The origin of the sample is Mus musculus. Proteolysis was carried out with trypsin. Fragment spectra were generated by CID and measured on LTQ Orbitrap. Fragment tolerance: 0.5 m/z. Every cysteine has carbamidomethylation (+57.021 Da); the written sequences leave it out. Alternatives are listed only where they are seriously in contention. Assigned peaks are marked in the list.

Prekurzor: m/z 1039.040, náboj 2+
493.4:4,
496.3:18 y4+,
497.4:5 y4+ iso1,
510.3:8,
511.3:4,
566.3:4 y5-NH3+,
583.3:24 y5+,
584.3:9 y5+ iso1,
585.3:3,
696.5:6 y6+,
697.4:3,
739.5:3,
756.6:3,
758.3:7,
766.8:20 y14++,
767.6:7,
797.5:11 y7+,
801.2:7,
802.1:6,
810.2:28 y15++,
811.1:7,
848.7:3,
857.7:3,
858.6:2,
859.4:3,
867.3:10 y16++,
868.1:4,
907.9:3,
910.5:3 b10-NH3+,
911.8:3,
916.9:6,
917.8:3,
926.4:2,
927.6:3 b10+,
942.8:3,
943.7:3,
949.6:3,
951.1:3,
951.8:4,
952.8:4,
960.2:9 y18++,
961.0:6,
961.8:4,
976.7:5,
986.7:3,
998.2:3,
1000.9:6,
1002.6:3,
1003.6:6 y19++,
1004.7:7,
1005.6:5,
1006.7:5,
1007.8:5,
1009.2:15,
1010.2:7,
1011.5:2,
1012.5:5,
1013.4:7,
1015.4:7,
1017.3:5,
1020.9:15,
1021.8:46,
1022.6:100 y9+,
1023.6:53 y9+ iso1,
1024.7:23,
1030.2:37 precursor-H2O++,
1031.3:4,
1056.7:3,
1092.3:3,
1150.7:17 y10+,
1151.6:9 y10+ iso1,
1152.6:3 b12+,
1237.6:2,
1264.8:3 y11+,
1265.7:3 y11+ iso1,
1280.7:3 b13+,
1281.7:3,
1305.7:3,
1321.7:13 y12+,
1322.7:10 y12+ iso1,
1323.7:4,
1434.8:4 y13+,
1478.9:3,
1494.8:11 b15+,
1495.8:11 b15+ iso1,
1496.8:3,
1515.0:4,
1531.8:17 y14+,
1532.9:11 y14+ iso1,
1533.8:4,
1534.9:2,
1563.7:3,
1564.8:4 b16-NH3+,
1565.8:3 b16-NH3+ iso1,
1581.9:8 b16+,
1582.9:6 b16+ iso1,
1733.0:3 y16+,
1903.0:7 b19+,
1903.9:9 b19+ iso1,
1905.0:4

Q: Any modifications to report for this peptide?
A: No reportable modification.

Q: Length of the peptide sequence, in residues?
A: It contains 20 residues.

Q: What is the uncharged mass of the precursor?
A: M = (m/z − 1.00728) × 2 = 2076.065 Da.

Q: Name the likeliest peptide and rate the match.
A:
- ASSVNSPLGNKPQTLSPSHR [confident, 99%]

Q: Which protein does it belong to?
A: Zinc finger C2HC domain-containing protein 1A (Zc2hc1a, Q8BJH1), residues 207 to 226.